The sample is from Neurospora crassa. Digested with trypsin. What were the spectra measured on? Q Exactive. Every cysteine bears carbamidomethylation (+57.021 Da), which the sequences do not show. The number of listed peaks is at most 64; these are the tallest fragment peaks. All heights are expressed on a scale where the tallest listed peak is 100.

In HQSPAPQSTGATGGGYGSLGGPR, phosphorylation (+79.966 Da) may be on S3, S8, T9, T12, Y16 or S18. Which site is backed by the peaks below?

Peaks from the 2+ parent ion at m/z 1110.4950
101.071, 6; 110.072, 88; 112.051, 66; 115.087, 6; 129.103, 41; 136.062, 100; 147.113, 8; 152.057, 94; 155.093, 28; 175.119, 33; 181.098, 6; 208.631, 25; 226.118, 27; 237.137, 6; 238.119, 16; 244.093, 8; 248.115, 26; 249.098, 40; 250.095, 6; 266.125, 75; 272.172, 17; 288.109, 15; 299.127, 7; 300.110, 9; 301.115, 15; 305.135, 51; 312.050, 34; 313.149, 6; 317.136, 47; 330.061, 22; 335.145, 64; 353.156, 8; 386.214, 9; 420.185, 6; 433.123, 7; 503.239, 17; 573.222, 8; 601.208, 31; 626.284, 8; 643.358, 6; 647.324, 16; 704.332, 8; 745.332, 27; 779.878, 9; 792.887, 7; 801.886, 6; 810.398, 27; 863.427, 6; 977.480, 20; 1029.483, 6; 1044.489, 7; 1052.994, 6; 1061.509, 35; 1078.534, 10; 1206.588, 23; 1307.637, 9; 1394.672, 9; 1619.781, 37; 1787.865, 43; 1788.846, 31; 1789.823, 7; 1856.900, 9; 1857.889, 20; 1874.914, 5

b5 at 601.208, y18 at 1619.781 and y20 at 1787.865: consistent with S3, not with S8. The modification must be on S3, not on T9, to fit b5 at 601.208, y18 at 1619.781 and y20 at 1787.865. ion(s): b5 at 601.208, y18 at 1619.781 and y20 at 1787.865 | fits: S3 | does not fit: T12. The peptide is HQS(+79.97)PAPQSTGATGGGYGSLGGPR, with the modification on S3.

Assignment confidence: 99%
Assignments: immonium Q (101.07); immonium H (110.07); y1 (175.12); int(PQ) (226.12); b2-18 (248.12); b2-17 (249.10); b2 (266.13); y2 (272.17); int(PQS) (313.15); b3-98 (335.15); y4 (386.21); b3 (433.12); b5-98 (503.24); a5 (573.22); b5 (601.21); y7 (643.36); y18-17(2+) (801.89); y18(2+) (810.40); y11 (977.48); b11-98 (1044.49); precursor-98(2+) (1061.51); y12 (1078.53); y14 (1206.59); y15 (1307.64); y16 (1394.67); y18 (1619.78); y20 (1787.87); y21-98 (1856.90); y21-98 13C (1857.89)